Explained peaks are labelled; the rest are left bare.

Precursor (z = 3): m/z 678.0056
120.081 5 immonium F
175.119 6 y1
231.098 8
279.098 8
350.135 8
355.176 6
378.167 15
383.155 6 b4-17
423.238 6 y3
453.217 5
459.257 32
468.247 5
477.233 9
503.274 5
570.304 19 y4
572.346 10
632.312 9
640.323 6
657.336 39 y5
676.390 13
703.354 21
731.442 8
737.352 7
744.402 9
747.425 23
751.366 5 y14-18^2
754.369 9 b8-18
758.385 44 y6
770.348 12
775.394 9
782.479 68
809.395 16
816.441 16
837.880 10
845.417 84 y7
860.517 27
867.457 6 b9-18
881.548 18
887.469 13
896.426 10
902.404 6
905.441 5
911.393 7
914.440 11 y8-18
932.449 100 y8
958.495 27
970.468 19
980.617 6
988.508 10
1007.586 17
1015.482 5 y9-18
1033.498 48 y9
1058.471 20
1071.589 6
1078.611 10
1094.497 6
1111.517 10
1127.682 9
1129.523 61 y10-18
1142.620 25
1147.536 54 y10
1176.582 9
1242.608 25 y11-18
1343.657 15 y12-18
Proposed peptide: LNDGLSATLNTSSTSFTFR (confidence 99%)
Modified residues: none; Monoisotopic mass: 2030.9909 Da

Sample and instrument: Species listed for the study: Homo sapiens and Toxoplasma gondii RH. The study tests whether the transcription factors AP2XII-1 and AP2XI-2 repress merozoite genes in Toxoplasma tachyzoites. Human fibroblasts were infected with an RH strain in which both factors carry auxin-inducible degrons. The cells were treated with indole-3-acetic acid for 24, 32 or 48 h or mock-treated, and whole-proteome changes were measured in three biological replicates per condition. Proteins were subjected to digestion with trypsin. Instrument for these spectra: Q Exactive HF.